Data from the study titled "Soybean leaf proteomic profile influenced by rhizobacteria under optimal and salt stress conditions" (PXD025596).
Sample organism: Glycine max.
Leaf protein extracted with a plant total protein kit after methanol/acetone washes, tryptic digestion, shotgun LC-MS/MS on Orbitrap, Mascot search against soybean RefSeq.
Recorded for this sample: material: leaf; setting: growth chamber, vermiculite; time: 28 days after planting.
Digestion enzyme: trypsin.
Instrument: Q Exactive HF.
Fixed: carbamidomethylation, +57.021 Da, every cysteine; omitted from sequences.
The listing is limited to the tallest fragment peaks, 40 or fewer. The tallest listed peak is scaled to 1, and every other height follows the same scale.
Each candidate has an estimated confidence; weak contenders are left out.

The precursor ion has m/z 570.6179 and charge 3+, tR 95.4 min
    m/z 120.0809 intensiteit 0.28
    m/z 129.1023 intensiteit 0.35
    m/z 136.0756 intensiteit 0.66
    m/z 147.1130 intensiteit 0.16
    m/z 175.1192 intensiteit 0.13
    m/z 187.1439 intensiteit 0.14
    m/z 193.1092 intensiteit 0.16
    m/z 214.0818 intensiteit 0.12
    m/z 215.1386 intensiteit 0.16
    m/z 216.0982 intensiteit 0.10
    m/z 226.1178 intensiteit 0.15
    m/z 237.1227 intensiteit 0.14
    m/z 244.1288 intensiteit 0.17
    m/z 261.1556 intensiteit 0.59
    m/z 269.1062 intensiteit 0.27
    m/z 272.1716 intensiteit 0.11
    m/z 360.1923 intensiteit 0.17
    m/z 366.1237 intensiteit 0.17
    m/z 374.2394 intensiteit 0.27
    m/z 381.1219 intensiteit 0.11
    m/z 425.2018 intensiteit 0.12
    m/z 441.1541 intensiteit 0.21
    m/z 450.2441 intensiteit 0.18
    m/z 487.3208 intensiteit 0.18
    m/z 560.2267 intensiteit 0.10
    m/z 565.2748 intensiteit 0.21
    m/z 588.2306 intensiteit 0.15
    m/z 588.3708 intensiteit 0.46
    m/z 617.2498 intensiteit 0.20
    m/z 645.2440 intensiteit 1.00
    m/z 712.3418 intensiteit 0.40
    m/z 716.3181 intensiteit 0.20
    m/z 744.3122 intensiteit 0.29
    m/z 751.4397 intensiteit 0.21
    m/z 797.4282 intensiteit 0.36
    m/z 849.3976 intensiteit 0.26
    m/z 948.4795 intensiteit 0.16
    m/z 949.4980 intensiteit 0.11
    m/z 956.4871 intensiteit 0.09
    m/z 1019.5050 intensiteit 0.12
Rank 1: HMDGFGVNTYTLINK (confidence 0.99)
Modifications: none | Chemical formula: C76H116N20O23S | Theoretical neutral mass: 1708.8243 Da | Precursor mass error: +4.4 ppm | Cleavages seen: 10 of 14 | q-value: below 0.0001 | Order taken from the database: H1-M2, D3-G4, F5-G6, N8-T9
Fragment matches:
b6 645.24
Imm-Y 136.08
y2 261.16
y5 588.37
y1-H2O 129.10
b7 744.31
Imm-F 120.08
y3 374.24
b2 269.11
b4 441.15
y6 751.44
a7 716.32
a6 617.25
y4 487.32
y2-NH3 244.13
b3-H2O 366.12
TL internal 215.14
y1 147.11
TL-CO internal 187.14
y8-NH3 949.50
NT internal 216.10